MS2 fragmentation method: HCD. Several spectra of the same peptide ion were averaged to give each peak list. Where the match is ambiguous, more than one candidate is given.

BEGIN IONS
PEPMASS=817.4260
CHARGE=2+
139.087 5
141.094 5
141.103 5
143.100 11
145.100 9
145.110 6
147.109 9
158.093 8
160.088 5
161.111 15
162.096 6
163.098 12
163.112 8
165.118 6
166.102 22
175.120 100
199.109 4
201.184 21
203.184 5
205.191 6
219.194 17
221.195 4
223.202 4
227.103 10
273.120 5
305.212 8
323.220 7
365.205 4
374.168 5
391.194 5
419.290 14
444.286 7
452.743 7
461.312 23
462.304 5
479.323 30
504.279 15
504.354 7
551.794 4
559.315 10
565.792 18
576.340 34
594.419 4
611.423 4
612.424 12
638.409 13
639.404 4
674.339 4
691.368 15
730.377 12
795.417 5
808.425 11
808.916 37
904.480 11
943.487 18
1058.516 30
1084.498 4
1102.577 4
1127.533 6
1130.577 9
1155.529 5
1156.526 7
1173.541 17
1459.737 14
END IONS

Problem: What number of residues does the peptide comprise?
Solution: Length: 11 residues.

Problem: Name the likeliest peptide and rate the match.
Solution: (+304.21)-RN(+0.98)DVNPEITDR
Probability correct: 99%

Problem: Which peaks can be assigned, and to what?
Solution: 158.093 [y1-NH3], 175.120 [y1], 199.109 [int(PE-CO)], 227.103 [int(PE)], 273.120 [y2-NH3], 305.212 [whole tag], 374.168 [y3-NH3], 391.194 [y3], 452.743 [b5^2], 461.312 [b1], 504.279 [y4], 559.315 [b2-NH3], 565.792 [b7^2], 576.340 [b2], 674.339 [b3-NH3], 691.368 [b3], 730.377 [y6], 808.425 [precursor-H2O^2], 808.916 [precursor-NH3^2], 904.480 [b5], 943.487 [y8], 1058.516 [y9], 1102.577 [a7], 1130.577 [b7], 1155.529 [y10-H2O], 1156.526 [y10-H2O isotope], 1173.541 [y10], 1459.737 [b10]

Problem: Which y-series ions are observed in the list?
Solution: y1, y3, y4, y6, y8, y9 and y10.

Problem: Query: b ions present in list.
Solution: b1, b2, b3, b5, b7 and b10.

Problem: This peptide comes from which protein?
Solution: Lysine--tRNA ligase (lysS, P0A8N3), residues 403 to 413 (not unique: other genes encoding it, 1).

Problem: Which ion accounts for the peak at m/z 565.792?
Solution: The ion observed at m/z 565.792 is b7^2. It represents the first 7 residues (RNDVNPE), charge 2+.